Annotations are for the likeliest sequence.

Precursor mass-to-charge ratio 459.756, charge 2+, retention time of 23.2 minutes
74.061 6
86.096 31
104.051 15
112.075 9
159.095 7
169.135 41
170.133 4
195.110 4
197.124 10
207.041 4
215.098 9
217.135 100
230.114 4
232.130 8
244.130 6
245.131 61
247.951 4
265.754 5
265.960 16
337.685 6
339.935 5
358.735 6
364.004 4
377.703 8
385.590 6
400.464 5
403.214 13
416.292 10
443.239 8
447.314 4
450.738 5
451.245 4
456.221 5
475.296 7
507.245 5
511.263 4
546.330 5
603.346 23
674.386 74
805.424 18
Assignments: 475.296: y5, 546.330: y6 +A, 603.346: y7 +G, 674.386: y8 +A, 805.424: y9 +M, 403.214: y9^2+, 245.131: b2 +LM, 217.135: a2, 451.245: precursor-NH3^2+, 230.114: int(AGT), 74.061: imm(T), 86.096: imm(L/I), 104.051: imm(M)
Peptide: LMAGAAGTVK (almost certain)
Elemental formula: C39H71N11O12S; Calculated monoisotopic mass: 917.5004 Da; Intensity explained: 63%; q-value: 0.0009; Precursor neutral mass: 917.497 Da; Order not fixed by the main ion series: A6-K10

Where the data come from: The sample was prepared from Morus alba. The sample: material: suspension culture cells; extract: total protein, phenol extraction, tryptic digest; time: 24 h. Protease used: trypsin. Fragmentation: CID; instrument: 6550 iFunnel Q-TOF LC/MS.